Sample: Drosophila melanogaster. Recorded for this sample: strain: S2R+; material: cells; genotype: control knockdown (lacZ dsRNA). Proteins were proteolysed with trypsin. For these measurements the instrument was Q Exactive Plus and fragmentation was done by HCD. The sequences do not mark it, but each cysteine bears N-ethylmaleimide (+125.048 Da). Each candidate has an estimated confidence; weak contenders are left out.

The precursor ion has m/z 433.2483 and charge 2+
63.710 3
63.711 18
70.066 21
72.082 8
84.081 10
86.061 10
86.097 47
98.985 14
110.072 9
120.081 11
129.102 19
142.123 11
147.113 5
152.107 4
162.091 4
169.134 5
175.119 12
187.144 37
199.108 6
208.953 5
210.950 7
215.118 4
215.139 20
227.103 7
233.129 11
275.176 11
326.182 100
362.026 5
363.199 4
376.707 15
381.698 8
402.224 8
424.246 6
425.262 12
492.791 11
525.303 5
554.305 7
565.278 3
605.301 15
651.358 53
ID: LTPEHIR - high, 98%
Elemental formula: C38H64N12O11 | Calculated mass: 864.4818 Da | Error: +0.3 ppm | Intensity explained: 61% | Bond coverage: 5 of 6 | Protein's organism: Drosophila melanogaster | Residues whose order the peaks leave open: H5-I6
Peak assignments:
mz,ion
70.066,Imm-P
86.097,Imm-L/I
110.072,Imm-H
175.119,y1+
187.144,a2+
199.108,internal TP
215.139,b2+
227.103,internal PE
326.182,y5++
376.707,y6++
424.246,p-H2O++
425.262,y3+
554.305,y4+
651.358,y5+